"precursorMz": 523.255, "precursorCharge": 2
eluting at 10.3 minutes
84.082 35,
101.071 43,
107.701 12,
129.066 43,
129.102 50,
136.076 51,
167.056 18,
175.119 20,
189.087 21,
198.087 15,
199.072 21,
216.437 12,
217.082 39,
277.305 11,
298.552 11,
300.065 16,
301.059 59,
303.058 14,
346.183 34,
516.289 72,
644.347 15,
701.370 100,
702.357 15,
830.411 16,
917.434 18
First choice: GASEGQGLGNR (secure)
PTMs: none | Calculated mass: 1044.4948 Da | Matched intensity: 58% | Taxon: Frankia alni
Annotation:
mz,ion
101.071,a2
129.066,b2
175.119,y1
189.087,internal SE-CO
198.087,b3-H2O
199.072,internal SE-H2O
217.082,internal SE
346.183,y3
516.289,y5
644.347,y6
701.370,y7
830.411,y8

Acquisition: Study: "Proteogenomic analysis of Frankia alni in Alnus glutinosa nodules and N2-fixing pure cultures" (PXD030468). The sample was taken from Frankia alni. Proteogenomic comparison of the nitrogen-fixing actinobacterium Frankia alni in symbiosis (Alnus glutinosa root nodules, 21 days after inoculation) with nitrogen-replete pure cultures grown on propionate and ammonium. Proteins were quantified by spectral counting to find those more or less abundant in nodules. Experimental condition: strain: ACN14a. The protein sample was treated with trypsin for digestion. Mass spectrometer: Q Exactive HF.